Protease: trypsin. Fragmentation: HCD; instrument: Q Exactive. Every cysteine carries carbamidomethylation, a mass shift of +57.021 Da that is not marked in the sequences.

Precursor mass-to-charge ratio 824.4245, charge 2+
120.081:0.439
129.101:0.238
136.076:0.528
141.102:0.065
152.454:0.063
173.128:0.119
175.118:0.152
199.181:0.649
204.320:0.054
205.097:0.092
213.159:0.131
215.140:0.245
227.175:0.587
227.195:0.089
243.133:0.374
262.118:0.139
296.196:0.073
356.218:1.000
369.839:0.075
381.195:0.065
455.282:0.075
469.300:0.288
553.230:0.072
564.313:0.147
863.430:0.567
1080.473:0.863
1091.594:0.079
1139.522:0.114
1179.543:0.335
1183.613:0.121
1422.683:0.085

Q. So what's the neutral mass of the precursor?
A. Neutral mass = 2 × (m/z − 1.00728) = 1646.834 Da.

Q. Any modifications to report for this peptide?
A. No modifications to list.

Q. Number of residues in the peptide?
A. 14 amino acid residues.

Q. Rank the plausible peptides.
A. ILELVGCPSDEFIR [confident, 99%]

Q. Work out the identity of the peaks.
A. 120.081: imm. F, 175.118: y1, 199.181: a2, 213.159: int LV, 215.140: int LE-CO, 227.175: b2, 243.133: int LE, 356.218: b3, 455.282: int LELV, 469.300: b4, 564.313: y4, 863.430: y7, 1080.473: y9, 1179.543: y10

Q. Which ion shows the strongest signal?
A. mz=356.218; ion=b3; description=the first 3 residues (ILE), charge 1+